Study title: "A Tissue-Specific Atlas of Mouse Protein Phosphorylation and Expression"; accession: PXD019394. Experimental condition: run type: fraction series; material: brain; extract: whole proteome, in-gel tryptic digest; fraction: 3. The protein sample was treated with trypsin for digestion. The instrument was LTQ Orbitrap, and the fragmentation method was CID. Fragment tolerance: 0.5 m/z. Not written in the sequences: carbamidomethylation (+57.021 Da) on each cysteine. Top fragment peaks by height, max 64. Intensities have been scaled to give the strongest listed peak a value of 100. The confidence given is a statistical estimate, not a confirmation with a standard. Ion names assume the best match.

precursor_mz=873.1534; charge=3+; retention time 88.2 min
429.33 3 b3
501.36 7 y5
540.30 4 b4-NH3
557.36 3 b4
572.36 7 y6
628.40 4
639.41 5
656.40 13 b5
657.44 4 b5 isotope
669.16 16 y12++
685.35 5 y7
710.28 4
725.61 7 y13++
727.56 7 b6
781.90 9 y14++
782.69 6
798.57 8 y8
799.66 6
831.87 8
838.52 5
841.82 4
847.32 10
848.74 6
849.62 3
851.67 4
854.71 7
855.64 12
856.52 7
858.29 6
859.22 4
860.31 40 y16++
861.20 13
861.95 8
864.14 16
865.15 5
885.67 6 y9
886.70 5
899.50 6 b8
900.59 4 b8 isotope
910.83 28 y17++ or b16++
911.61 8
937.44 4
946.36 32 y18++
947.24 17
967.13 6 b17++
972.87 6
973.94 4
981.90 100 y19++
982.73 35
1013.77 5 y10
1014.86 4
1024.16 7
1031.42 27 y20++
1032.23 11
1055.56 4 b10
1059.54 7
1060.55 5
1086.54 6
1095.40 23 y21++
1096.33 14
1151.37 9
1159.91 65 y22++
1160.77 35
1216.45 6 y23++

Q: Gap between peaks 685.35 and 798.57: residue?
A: The gap amounts to 113.22; the matching residue is leucine or isoleucine (L/I) at residue mass 113.08.

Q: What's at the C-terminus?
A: Lysine, i.e. K.

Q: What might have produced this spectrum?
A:
1. WLEQVAATGVLLHWQSLLAPASVK - near certain, 99%